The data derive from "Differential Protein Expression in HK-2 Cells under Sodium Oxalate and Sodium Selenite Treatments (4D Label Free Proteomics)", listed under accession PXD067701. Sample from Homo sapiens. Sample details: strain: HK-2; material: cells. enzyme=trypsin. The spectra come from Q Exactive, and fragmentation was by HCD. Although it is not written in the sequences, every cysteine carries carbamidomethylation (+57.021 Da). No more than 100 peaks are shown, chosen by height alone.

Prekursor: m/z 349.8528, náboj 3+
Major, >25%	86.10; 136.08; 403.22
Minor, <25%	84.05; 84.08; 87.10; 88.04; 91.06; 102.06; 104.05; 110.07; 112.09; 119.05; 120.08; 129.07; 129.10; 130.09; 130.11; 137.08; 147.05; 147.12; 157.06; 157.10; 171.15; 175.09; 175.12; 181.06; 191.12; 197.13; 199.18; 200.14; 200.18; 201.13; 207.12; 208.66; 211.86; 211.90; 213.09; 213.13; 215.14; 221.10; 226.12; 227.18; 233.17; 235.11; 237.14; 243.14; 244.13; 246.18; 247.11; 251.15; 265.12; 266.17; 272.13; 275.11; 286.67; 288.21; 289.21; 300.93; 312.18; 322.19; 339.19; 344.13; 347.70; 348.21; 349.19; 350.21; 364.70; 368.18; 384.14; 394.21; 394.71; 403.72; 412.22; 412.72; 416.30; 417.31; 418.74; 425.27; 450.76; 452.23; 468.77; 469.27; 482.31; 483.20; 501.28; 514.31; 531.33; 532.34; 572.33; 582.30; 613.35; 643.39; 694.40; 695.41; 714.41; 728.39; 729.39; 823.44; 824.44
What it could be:
#1 YGVDMHVVK (toss-up, 45%)
Neutral mass: 1046.537 Da
Assignments: imm(Y) = 136.08, y1-H2O = 129.10, imm(K-NH3) = 84.08, imm(H) = 110.07, y1 = 147.12, y6 = 728.39, y1-NH3 = 130.09, imm(M) = 104.05, imm(Y) 13C = 137.08, imm(D) = 88.04, y6 13C = 729.39, y4 = 482.31, y2 = 246.18, y1-H2O 13C = 130.11, y5 = 613.35